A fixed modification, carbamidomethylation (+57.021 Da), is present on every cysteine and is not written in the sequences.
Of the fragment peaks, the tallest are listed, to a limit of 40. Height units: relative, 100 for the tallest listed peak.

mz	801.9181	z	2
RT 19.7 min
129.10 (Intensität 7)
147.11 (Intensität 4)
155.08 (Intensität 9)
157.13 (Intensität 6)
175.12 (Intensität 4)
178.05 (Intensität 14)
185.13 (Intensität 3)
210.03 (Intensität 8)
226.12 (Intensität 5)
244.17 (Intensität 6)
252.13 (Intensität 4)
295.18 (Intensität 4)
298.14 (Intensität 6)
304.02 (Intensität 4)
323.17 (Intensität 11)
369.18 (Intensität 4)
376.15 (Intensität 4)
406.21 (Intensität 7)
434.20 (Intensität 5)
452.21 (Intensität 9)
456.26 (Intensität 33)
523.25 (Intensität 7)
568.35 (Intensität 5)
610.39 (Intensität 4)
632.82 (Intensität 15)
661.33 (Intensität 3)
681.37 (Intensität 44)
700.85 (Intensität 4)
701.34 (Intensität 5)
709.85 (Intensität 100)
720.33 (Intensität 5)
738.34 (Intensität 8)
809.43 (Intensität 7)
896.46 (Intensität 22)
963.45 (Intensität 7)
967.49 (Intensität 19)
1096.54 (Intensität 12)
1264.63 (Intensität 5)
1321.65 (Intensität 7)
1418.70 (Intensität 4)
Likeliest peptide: ALPGPAEASQPQPPSR - 99%
PTMs: none | Molecular formula: C69H111N21O23 | Calculated mass: 1601.8162 Da | Cleavages seen: 10 of 15 | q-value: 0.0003 | Protein: Protein ZAR1-like (ZAR1L, A6NP61)
Annotation:
y1	175.12
y4	456.26
y6	681.37
y7	809.43
y8	896.46
y9	967.49
y10	1096.54
y12	1264.63
y12²⁺	632.82
y13	1321.65
y13²⁺	661.33
y14	1418.70
y14²⁺	709.85
b2	185.13
y14-H2O²⁺	700.85
y14-NH3²⁺	701.34
a2	157.13
int(PG)	155.08
int(QP)	226.12
int(PGP)	252.13
int(PAE)	298.14
int(PQP)	323.17
int(PAEA)	369.18
int(PGPAE)	452.21
int(PGPAEA)	523.25

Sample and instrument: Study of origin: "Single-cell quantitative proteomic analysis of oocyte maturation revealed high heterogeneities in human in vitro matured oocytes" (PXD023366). Source organism: Homo sapiens. Conditions of this sample: material: oocyte (single cell); time: germinal vesicle stage; treatment: none (immature). The enzyme used for digestion was trypsin. The fragmentation method was HCD, and the measurements were made on Q Exactive HF.